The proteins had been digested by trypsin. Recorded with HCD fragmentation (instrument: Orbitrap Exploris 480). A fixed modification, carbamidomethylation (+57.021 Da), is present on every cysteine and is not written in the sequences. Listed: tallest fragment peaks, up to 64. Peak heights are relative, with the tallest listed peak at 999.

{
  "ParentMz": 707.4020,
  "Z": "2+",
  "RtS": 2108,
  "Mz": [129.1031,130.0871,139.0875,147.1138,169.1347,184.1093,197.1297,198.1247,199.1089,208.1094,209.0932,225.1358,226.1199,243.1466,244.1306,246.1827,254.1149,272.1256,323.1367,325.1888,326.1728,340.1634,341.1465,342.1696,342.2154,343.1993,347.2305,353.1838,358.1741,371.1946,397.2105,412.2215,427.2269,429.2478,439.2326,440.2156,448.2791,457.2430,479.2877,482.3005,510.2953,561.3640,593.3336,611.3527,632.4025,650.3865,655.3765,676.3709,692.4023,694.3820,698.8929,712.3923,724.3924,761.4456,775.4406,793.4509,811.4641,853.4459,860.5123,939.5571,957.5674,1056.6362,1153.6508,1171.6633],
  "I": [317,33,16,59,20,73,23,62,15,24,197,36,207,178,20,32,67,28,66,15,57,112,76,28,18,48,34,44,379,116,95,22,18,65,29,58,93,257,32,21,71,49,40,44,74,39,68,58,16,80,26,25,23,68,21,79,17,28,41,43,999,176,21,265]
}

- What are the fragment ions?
  147.11 = y1 +K | 246.18 = y2 +V | 347.23 = y3 +T | 448.28 = y4 +T | 561.36 = y5 +L | 632.40 = y6 +A | 761.45 = y7 +E | 860.51 = y8 +V | 957.57 = y9 +P | 479.29 = y9++ | 1056.64 = y10 +V | 1171.66 = y11 +D | 650.39 = y12++ +K | 243.15 = b2 +NK | 358.17 = b3 +D | 457.24 = b4 +V | 853.45 = b8 | 427.23 = b8++ | 129.10 = y1-H2O | 130.09 = y1-NH3 | 939.56 = y9-H2O | 1153.65 = y11-H2O | 225.14 = b2-H2O | 226.12 = b2-NH3 | 340.16 = b3-H2O | 341.15 = b3-NH3 | 439.23 = b4-H2O | 440.22 = b4-NH3 | 429.25 = a4 | 698.89 = prec-NH3++ | 169.13 = int. VP-CO | 197.13 = int. VP | 244.13 = int. KD | 326.17 = int. PVE | 343.20 = int. KDV | 397.21 = int. PVEA | 510.30 = int. PVEAL

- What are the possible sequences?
  #1 NKDVPVEALTTVK: very high, 99%

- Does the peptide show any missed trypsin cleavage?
  1 found, after K2.

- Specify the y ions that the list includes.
  y1, y2, y3, y4, y5, y6, y7, y8, y9, y10, y11 and y12.

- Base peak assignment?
  That's y9 at m/z 957.5674, in other words the last 9 residues (PVEALTTVK), charge 1+.

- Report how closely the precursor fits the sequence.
  The deviation from the calculated m/z of 707.4010 is +1.4 ppm.